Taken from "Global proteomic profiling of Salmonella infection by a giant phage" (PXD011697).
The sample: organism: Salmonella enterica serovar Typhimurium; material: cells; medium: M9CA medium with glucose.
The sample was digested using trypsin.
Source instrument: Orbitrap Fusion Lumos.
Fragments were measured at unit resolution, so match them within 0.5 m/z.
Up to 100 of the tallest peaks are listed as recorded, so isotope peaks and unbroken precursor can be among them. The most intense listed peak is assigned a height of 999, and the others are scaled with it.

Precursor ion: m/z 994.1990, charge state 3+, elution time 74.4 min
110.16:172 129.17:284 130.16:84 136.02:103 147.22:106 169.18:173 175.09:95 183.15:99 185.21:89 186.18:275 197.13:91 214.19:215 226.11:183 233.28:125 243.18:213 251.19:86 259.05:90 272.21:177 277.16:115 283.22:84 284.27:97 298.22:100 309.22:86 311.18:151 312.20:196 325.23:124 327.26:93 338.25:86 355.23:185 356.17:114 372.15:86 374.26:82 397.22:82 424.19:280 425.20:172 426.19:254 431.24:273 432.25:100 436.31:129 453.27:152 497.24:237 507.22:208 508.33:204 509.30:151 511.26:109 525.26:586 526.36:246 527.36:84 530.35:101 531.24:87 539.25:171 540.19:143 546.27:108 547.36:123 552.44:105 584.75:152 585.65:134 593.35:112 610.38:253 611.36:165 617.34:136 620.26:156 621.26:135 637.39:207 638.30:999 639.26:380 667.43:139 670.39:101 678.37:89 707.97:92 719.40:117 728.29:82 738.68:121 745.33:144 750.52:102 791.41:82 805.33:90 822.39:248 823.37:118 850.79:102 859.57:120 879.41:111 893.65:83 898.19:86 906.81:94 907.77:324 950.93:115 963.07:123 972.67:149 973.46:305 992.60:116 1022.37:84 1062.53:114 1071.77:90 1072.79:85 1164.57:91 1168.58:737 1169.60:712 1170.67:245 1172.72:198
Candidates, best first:
- NVSSHLPSPLNKPAGEAIPVNIQADGNLK (99%)
Mods: none
Elemental formula: C130H214N38O42
Mass error: -0.9 ppm
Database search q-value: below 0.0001
Neutral mass: 2979.575 Da
Residues the ladder does not order: N1-V2, S3-H5, P7-S8, P9-G15, E16-I18, P19-I22
Interpreted peaks: [(110.16, "imm. H"), (147.22, "y1"), (214.19, "b2"), (243.18, "y2-NH3"), (374.26, "y3"), (431.24, "y4"), (432.25, "y4 isotope"), (497.24, "a5"), (507.22, "b5-H2O"), (525.26, "b5"), (526.36, "b5 isotope"), (546.27, "y5"), (617.34, "y6"), (620.26, "b6-H2O"), (638.30, "b6"), (639.26, "b6 isotope"), (745.33, "y7"), (750.52, "b15^2"), (805.33, "b8-NH3 or y16^2"), (822.39, "b8"), (823.37, "b8 isotope"), (907.77, "b27^3"), (1168.58, "y11")]